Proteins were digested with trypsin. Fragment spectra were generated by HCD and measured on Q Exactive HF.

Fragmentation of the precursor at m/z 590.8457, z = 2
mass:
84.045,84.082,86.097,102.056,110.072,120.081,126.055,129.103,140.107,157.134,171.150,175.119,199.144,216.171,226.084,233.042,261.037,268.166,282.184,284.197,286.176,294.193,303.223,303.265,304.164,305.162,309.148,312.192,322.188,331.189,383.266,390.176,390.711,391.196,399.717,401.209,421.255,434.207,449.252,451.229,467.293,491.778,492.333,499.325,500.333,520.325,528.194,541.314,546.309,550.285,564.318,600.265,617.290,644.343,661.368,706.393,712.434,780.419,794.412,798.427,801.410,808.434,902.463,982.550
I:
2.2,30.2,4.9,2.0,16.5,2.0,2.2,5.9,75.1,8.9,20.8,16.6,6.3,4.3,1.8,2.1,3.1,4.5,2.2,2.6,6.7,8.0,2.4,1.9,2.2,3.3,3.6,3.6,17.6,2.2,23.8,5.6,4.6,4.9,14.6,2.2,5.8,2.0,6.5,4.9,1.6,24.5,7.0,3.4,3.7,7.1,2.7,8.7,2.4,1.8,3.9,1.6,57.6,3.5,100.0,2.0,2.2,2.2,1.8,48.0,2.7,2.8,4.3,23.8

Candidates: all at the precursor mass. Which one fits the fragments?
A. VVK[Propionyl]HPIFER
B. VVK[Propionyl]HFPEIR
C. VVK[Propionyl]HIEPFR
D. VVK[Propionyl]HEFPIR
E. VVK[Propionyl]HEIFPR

Select A (VVK[Propionyl]HPIFER).

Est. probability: 0.90
Annotation: {"84.045": "immonium E-H2O", "86.097": "immonium L/I", "102.056": "immonium E", "110.072": "immonium H", "120.081": "immonium F", "171.150": "a2", "175.119": "y1", "199.144": "b2", "284.197": "internal-VK[Propionyl]", "294.193": "internal-K[Propionyl]H-CO", "304.164": "y2", "322.188": "internal-K[Propionyl]H", "331.189": "y5^2+", "383.266": "b3", "390.711": "y6-H2O^2+", "399.717": "y6^2+", "421.255": "internal-VK[Propionyl]H", "434.207": "y3-NH3", "451.229": "y3", "491.778": "y7^2+", "492.333": "a4", "520.325": "b4", "541.314": "y8^2+", "546.309": "y4-H2O", "564.318": "y4", "644.343": "y5-NH3", "661.368": "y5", "780.419": "y6-H2O", "798.427": "y6", "982.550": "y7"}